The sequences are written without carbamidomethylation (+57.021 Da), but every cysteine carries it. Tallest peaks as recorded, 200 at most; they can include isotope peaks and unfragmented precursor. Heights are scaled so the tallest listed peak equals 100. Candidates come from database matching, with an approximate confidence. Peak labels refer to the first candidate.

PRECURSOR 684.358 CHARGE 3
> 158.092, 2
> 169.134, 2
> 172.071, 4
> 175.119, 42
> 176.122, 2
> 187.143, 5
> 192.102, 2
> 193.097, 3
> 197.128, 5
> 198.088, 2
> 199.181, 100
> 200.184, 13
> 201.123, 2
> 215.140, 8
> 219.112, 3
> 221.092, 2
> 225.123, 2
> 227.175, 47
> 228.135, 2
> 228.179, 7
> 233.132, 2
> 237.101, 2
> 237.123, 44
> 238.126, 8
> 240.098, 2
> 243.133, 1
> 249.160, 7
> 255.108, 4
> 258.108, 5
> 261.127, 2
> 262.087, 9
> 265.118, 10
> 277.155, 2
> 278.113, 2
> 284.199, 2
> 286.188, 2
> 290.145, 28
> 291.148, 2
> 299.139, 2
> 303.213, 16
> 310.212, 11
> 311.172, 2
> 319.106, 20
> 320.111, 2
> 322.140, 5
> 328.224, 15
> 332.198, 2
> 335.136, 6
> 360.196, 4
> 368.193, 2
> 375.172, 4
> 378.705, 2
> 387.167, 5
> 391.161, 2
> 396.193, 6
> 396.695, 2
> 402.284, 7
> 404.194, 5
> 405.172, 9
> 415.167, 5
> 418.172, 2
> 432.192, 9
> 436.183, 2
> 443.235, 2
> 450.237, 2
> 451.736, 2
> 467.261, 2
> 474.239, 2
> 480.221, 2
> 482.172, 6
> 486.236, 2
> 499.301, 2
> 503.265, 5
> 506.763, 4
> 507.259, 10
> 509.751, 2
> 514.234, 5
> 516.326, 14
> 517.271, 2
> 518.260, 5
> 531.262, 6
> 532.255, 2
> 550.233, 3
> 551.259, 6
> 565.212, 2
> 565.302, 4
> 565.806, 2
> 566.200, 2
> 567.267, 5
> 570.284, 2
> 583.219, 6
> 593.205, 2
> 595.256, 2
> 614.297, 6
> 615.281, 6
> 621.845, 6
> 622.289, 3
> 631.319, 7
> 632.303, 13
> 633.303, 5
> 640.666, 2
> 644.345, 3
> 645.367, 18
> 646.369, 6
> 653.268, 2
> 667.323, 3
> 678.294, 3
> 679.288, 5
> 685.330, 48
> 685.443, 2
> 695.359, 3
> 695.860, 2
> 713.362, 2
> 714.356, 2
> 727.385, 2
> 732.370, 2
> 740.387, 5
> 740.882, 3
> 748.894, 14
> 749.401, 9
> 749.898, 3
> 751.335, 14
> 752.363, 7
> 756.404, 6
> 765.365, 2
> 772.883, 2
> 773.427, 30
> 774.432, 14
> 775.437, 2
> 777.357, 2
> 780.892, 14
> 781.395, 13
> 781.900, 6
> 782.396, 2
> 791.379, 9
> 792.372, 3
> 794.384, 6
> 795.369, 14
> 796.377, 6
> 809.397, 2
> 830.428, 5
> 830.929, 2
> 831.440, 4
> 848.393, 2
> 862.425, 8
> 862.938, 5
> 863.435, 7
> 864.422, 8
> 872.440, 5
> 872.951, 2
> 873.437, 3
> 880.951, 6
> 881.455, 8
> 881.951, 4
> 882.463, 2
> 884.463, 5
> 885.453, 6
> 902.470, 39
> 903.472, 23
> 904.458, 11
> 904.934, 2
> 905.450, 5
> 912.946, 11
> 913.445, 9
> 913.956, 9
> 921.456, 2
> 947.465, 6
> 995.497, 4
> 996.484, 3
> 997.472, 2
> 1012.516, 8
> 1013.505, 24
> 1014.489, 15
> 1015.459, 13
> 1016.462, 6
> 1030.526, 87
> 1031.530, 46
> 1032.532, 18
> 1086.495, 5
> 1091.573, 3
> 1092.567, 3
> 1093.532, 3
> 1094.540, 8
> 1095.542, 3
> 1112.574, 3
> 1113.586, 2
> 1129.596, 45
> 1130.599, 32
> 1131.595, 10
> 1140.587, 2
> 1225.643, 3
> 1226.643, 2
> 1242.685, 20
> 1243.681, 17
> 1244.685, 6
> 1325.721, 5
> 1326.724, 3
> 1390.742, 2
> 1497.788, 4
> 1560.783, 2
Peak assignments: y1 (175.119), y2 (303.213), y3 (402.284), y4 (516.326), y5 (645.367), y6 (773.427), y7 (902.470), y7++ (451.736), y8 (1030.526), y9 (1129.596), y9++ (565.302), y10 (1242.685), y10++ (621.845), y11++ (695.359), y13 (1560.783), y13++ (780.892), y14++ (862.425), y15++ (912.946), b2 (227.175), b3 (328.224), y1-NH3 (158.092), y2-NH3 (286.188), y4-NH3 (499.301), y6-NH3 (756.404), y6-NH3++ (378.705), y7-H2O (884.463), y8-H2O (1012.516), y8-NH3 (1013.505), y8-H2O++ (506.763), y8-NH3++ (507.259), y9-NH3 (1112.574), y10-NH3 (1225.643), y11-CH4SO (1325.721), y13-CH4SO++ (748.894), y14-CH4SO++ (830.428), y15-CH4SO++ (880.951), b3-H2O (310.212), b6-H2O (644.345), b7-H2O (791.379), b8-H2O (904.458), b8-NH3 (905.450), a2 (199.181), internal GN (172.071), internal LT-CO (187.143), internal YG-CO (193.097), internal LT-H2O (197.128), internal LT (215.140), internal YG (221.092), internal VQ (228.135), internal M(+15.99)L-CO (233.132), internal TY-CO (237.123), internal QE-H2O (240.098), internal QE (258.108), internal M(+15.99)L (261.127), internal NM(+15.99) (262.087), internal TY (265.118), internal GNM(+15.99) (319.106), internal TYG (322.140), internal YGN (335.136), internal M(+15.99)LV (360.196), internal NM(+15.99)L (375.172), internal GNM(+15.99)L (432.192), internal TYGN (436.183), internal NM(+15.99)LV (474.239), internal YGNM(+15.99) (482.172), y1 isotope (176.122), a2 isotope (200.184), b2 isotope (228.179), internal TY-CO isotope (238.126), internal GNM(+15.99) isotope (320.111), y9++ isotope (565.806), y5 isotope (646.369), y11++ isotope (695.860), y13-CH4SO++ isotope (749.401), y13-CH4SO++ 2nd isotope (749.898), y6 isotope (774.432), y6 2nd isotope (775.437), y13++ isotope (781.395), y13++ 2nd isotope (781.900), y13++ 3rd isotope (782.396), y14-CH4SO++ isotope (830.929), y15-CH4SO++ isotope (881.455), y15-CH4SO++ 2nd isotope (881.951), y7 isotope (903.472), y15++ isotope (913.445), y8 isotope (1031.530), y8 2nd isotope (1032.532), y9-NH3 isotope (1113.586), y9 isotope (1130.599), y9 2nd isotope (1131.595), y10-NH3 isotope (1226.643), y10 isotope (1243.681), y10 2nd isotope (1244.685), y11-CH4SO isotope (1326.724)
Sequence: LLTYGNM(+15.99)LVQEQENVKR, probability 0.99
PTMs: oxidation on M7 | Backbone bonds with an ion: 14 of 16 | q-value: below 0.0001 | Taxon: Glycine max
Apparently also in the isolation window: VENHAAELTAGYYNLNDR (3+, m/z 683.99): y2 (290.145), b4 (480.221), y4 (517.271), b5 (551.259), y5 (631.319), b7 (751.335), y6 (794.384), b8 (864.422), b11 (1093.532)

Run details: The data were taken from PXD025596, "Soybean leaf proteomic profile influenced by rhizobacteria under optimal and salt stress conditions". The sample originates from Glycine max. Digestion enzyme: trypsin. The mass spectrometer was Q Exactive HF.